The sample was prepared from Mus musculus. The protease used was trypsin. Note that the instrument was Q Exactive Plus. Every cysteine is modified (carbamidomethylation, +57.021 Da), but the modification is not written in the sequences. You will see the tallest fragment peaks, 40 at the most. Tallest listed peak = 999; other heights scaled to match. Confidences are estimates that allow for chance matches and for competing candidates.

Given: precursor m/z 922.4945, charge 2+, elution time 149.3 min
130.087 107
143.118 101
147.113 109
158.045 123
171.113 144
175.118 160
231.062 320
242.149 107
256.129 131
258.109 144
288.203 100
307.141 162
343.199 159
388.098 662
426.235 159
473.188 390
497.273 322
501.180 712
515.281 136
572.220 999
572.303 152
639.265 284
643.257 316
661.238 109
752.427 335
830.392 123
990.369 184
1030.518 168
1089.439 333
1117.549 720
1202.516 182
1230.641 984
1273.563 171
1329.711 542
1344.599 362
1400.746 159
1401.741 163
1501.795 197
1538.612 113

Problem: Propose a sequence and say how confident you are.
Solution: AVATTAVISYDYLTSLR
ID confidence: high
Alternatives: none

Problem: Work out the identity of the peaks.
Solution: 1230.641 y10, 1117.549 y9, 1329.711 y11, 752.427 y6, 497.273 b6-H2O, 1501.795 y13, 1030.518 y8, 1401.741 y12 isotope, 175.118 y1, 426.235 b5-H2O, 343.199 b4, 1400.746 y12, 171.113 b2, 515.281 b6, 242.149 b3, 143.118 a2, 288.203 y2

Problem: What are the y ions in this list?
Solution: y1, y2, y6, y8, y9, y10, y11, y12 and y13.

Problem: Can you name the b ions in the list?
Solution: b2, b3, b4 and b6.

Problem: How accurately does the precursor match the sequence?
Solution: The mass error is +0.9 ppm, as the calculated m/z is 922.4936.